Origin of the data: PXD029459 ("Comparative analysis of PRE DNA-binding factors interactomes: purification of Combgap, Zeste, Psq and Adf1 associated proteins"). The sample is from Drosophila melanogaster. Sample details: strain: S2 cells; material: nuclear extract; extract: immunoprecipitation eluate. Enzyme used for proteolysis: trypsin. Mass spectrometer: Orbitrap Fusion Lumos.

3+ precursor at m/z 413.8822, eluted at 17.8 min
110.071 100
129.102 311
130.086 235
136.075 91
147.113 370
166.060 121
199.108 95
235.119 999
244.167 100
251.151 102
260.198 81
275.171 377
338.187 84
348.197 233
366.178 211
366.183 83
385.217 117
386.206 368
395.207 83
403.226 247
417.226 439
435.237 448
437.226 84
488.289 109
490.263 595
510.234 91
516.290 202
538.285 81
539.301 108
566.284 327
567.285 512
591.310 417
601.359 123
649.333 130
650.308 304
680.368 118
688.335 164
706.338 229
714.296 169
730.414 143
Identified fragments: 147.113: y1, 275.171: y3, 403.226: y4, 490.263: y5, 591.310: y6, 706.338: y7, 235.119: b2, 348.197: b3, 435.237: b4, 649.333: b6, 129.102: y1-H2O, 130.086: y1-NH3, 385.217: y4-H2O, 386.206: y4-NH3, 688.335: y7-H2O, 417.226: b4-H2O, 516.290: b5-H2O, 251.151: int HI, 110.071: Imm-H
Best candidate: PHISVDTSQGAK (very high)
Mods: none; Error: -0.6 ppm; Explained intensity: 66%; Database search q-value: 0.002; Source protein: Endoplasmic reticulum chaperone BiP (Hsc70-3, P29844); Protein positions: 127-138; Organism: Drosophila melanogaster